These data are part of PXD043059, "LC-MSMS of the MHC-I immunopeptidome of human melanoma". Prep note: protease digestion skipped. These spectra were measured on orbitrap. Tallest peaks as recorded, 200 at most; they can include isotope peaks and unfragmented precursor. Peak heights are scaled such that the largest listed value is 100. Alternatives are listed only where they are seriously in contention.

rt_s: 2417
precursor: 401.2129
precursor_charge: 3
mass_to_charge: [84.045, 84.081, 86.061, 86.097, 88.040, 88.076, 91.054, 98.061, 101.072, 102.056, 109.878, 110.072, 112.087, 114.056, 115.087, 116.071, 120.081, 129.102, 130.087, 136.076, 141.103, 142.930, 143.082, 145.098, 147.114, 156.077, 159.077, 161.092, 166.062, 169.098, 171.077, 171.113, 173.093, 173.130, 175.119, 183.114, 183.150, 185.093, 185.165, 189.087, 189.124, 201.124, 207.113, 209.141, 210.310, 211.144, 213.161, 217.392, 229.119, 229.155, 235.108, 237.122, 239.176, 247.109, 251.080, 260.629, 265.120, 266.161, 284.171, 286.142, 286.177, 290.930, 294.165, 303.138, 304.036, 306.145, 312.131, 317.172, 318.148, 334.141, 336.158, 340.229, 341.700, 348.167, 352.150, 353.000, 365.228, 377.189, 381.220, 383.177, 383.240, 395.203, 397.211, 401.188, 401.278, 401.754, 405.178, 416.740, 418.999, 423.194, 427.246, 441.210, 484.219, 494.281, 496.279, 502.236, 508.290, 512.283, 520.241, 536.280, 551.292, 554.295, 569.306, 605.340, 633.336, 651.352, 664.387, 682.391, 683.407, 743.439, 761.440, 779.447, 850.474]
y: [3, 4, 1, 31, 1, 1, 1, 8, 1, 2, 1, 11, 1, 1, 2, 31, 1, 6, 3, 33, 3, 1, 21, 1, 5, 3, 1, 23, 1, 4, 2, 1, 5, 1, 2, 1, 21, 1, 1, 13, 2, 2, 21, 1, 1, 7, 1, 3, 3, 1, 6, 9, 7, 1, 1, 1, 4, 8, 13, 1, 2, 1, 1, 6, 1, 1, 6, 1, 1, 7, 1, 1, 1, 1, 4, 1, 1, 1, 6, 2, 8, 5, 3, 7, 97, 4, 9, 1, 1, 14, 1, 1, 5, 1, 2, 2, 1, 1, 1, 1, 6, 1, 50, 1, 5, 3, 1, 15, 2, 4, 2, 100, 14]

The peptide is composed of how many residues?
11 amino acid residues.

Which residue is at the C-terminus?
Lysine [K].

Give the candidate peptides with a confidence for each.
STYAPIGEVHK (99%)

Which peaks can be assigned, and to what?
84.045 immonium E-H2O, 84.081 immonium K-NH3, 86.097 immonium L/I, 102.056 immonium E, 110.072 immonium H, 129.102 y1-H2O, 130.087 y1-NH3, 136.076 immonium Y, 141.103 int AP-CO, 147.114 y1, 161.092 a2, 169.098 int AP, 171.077 b2-H2O, 171.113 int IG, 183.150 int PI-CO, 189.087 b2, 201.124 int EV-CO, 207.113 int YA-CO, 211.144 int PI, 229.119 int EV, 235.108 int YA, 237.122 int TY-CO, 247.109 int TY-H2O, 265.120 int TY, 266.161 y2-H2O, 284.171 y2, 286.142 int GEV, 318.148 int TYA-H2O, 334.141 b3-H2O, 336.158 int TYA, 341.700 y6++, 352.150 b3, 365.228 y3-H2O, 381.220 y7-H2O++, 383.240 y3, 395.203 parent-H2O+++, 397.211 int PIGE, 405.178 b4-H2O, 416.740 y8-H2O++, 423.194 b4, 494.281 y4-H2O, 496.279 int PIGEV, 502.236 b5-H2O, 512.283 y4, 520.241 b5, 551.292 y5-H2O, 569.306 y5, 633.336 b6, 664.387 y6-H2O, 682.391 y6, 761.440 y7-H2O, 779.447 y7, 850.474 y8

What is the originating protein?
Sarcoplasmic/endoplasmic reticulum calcium ATPase 2 (ATP2A2, P16615), residues 387 to 397.

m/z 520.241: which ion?
The ion b5 gives the peak at m/z 520.241; it corresponds to the first 5 residues (STYAP), charge 1+.